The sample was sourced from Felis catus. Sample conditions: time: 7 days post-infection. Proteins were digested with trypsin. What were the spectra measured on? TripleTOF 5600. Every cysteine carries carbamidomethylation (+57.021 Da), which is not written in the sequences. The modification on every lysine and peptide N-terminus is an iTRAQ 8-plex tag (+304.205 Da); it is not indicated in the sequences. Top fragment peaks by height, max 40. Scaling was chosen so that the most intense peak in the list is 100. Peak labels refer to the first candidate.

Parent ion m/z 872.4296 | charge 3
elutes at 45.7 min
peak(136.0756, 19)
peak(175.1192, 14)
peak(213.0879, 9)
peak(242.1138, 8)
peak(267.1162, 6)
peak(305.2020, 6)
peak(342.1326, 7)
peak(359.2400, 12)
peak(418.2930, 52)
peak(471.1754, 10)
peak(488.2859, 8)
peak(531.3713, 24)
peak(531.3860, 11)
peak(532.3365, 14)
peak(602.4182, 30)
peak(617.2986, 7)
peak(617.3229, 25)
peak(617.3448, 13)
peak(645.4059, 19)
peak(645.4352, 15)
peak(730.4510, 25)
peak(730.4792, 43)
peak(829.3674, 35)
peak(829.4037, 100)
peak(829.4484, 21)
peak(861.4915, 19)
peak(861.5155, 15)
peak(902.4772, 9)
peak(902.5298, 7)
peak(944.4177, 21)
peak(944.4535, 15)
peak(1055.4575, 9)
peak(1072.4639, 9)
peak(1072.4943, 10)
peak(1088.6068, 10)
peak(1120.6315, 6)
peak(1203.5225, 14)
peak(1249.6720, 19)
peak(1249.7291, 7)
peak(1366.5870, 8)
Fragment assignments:
175.1192  y1
359.2400  y3
488.2859  y4
617.3229  y5
829.4037  y7
944.4177  y8
1072.4943  y9
1203.5225  y10
1366.5870  y11
418.2930  b1
531.3860  b2
602.4182  b3
730.4792  b4
861.5155  b5
1120.6315  b8
1249.6720  b9
1055.4575  y9-NH3
213.0879  internal DP
136.0756  imm Y
Likeliest peptide: ILAQMTGTEYMQDPDEEALR [very strong]
Theoretical neutral mass: 2614.2562 Da
Share of listed intensity explained: 60%
Backbone bonds with an ion: 15 of 19
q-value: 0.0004
Organism: Felis catus
Observed mass: 2614.267 Da
Order not fixed by the main ion series: T6-T8, P14-D15, A18-L19